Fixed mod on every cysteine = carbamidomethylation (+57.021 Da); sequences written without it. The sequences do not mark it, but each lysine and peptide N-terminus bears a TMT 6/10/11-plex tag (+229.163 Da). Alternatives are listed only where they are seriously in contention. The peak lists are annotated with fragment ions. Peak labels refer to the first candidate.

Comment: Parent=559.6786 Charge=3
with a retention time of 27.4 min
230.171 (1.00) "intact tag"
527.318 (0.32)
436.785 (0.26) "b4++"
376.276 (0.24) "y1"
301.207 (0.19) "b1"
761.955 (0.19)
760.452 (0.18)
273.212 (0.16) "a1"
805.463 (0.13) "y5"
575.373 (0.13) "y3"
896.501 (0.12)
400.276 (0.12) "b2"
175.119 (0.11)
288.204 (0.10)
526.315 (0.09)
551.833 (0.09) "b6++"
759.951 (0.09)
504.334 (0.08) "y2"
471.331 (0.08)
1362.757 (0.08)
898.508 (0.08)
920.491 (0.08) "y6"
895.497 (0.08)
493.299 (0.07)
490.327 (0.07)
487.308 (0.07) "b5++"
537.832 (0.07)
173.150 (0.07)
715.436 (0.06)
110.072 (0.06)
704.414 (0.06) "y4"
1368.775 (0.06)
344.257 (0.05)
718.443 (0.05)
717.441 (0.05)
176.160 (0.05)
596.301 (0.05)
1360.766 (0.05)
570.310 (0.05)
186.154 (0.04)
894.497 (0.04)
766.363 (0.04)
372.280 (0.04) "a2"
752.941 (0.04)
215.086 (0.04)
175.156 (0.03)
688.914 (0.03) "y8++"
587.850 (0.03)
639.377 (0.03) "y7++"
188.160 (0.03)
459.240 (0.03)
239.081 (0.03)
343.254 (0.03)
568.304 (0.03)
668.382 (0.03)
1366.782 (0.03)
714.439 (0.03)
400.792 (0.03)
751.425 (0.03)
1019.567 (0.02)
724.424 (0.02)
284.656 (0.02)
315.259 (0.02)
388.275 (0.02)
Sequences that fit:
  AVKDTEAQK	99%
Chemical formula: C65[13C]12H132N15[15N]3O22
Monoisotopic mass: 1676.0077 Da
Explained intensity: 48%
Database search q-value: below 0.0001
Protein: Titin (Ttn, A2ASS6)
Residues: 34732-34740
Stretches of unproven order: none

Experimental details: The sample material stems from Mus musculus. Experimental condition: material: skeletal muscle. Digestion enzyme: trypsin. Source instrument: Q Exactive HF.